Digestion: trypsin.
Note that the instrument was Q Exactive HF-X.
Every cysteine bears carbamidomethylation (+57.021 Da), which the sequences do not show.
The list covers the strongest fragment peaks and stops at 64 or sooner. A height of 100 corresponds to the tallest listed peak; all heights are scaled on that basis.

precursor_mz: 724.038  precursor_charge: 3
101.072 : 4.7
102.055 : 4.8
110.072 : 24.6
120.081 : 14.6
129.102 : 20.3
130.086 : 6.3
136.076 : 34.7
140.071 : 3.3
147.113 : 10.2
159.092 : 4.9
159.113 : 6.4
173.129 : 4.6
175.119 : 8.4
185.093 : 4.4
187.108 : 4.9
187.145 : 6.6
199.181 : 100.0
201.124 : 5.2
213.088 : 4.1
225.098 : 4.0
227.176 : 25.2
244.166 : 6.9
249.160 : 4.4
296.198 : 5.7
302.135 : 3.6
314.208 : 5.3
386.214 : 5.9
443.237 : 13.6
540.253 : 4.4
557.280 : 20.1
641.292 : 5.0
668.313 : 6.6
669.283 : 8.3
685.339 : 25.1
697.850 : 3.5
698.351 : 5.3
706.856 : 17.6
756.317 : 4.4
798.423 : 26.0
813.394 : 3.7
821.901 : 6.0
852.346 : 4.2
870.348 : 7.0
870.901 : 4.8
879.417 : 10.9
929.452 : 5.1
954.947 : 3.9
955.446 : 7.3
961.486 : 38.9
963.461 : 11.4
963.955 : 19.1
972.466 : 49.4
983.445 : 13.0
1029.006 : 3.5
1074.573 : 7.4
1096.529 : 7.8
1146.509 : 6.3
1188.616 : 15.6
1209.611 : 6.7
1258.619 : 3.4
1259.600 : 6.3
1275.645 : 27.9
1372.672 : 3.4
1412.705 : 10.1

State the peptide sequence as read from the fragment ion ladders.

The precursor sits at m/z 724.038 with charge 3+, so the neutral mass is 2169.092 Da.

y series, reading in from the C-terminus, initial value water plus a proton (19.018):
y1 175.119: +156.101 = R
y3 386.214: +211.095 = possibly N + P (order not shown)
y4 443.237: +57.023 = G
y5 557.280: +114.043 = N
y6 685.339: +128.059 = Q
y7 798.423: +113.084 = L/I
y8 961.486: +163.063 = Y
y9 1074.573: +113.087 = L/I
y10 1188.616: +114.043 = N
y11 1275.645: +87.029 = S
y12 1412.705: +137.060 = H
Mass difference, last y ion to MH+: 757.39 = an unread stretch

b series | from N-terminus | start H+ (1.007):
b2 227.176: +226.169 = perhaps L/I + L/I
b3 314.208: +87.032 = S
b ion 1096.529: +782.321 = an unread stretch
b ion 1209.611: +113.082 = L/I
b ion 1372.672: +163.061 = Y

Across the two ladders, b 314.208 to the complement of y 1412.705: 444.19 = an unread stretch

Partial sequence: <gap 226.169>S<gap 444.19>HSNLYLQNG<gap 211.095>R. Each L may be isoleucine.

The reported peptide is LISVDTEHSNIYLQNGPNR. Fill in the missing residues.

The gap of 226.169 is LI, calculated 226.168.
The gap of 444.19 is VDTE, calculated 444.186.
The gap of 211.095 is PN, calculated 211.096.
Its calculated mass is 2169.081 Da, and the precursor gives 2169.092.

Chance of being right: 99%
Peak annotations:
immonium Q 101.072
immonium E 102.055
immonium H 110.072
immonium Y 136.076
int SV-CO 159.113
int IS-CO 173.129
y1 175.119
int SV 187.108
a2 199.181
int IS 201.124
int HS 225.098
b2 227.176
b3-H2O 296.198
int SVD 302.135
b3 314.208
y3 386.214
y4 443.237
y5-NH3 540.253
y5 557.280
y6-NH3 668.313
y6 685.339
y12-H2O 2+ 697.850
y12-H2O 2+ 13C 698.351
y12 2+ 706.856
y7 798.423
y14-NH3 2+ 813.394
y14 2+ 821.901
y15-NH3 2+ 870.901
y15 2+ 879.417
y8 961.486
y17-H2O 2+ 963.461
y17-NH3 2+ 963.955
y17 2+ 972.466
y18 2+ 1029.006
y9 1074.573
b10 1096.529
y10 1188.616
b11 1209.611
y11-NH3 1258.619
y11 1275.645
b12 1372.672
y12 1412.705